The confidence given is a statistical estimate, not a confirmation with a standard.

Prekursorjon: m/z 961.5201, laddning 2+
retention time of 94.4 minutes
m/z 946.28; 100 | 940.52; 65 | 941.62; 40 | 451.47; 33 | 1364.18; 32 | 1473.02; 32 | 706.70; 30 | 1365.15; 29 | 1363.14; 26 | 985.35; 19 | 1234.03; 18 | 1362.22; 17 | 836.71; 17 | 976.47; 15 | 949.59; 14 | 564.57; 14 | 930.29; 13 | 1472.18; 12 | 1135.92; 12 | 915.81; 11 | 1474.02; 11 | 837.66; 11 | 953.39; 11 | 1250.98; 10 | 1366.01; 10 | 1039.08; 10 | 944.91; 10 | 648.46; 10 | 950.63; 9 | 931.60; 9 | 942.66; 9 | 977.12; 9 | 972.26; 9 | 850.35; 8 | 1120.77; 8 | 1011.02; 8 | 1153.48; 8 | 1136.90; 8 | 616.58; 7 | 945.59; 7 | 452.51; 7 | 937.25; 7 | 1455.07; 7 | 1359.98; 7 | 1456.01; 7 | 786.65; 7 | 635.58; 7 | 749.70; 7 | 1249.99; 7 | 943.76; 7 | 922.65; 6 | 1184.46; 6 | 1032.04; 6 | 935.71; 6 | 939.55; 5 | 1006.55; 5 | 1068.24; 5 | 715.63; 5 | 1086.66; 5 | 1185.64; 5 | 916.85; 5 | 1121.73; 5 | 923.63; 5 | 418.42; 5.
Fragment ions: 451.47 = y1, 564.57 = y2, 635.58 = y3, 749.70 = y4, 836.71 = y5, 949.59 = y6, 1135.92 = y7, 1249.99 = y8, 1363.14 = y9, 1086.66 = b9, 945.59 = a8, 452.51 = y1 M+1, 837.66 = y5 M+1, 950.63 = y6 M+1, 1136.90 = y7 M+1
Best candidate: NQSETLNWLSNAIK(+304.21) (confidence 99%)
Calculated monoisotopic mass: 1921.0230 Da | Precursor mass error: +1.4 ppm | Matched intensity: 21% | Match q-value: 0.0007 | Source protein: Cytoskeleton-associated protein 5 (CKAP5, Q14008) | Protein positions: 731-744 | Precursor neutral mass: 1921.026 Da

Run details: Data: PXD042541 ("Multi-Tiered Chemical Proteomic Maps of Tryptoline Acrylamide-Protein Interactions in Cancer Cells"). Taxonomy: Homo sapiens. Sample conditions: strain: Ramos; material: cells. For digestion, trypsin was used. Fragment ions were generated by CID. Low-resolution MS/MS; allow 0.5 m/z on fragment masses.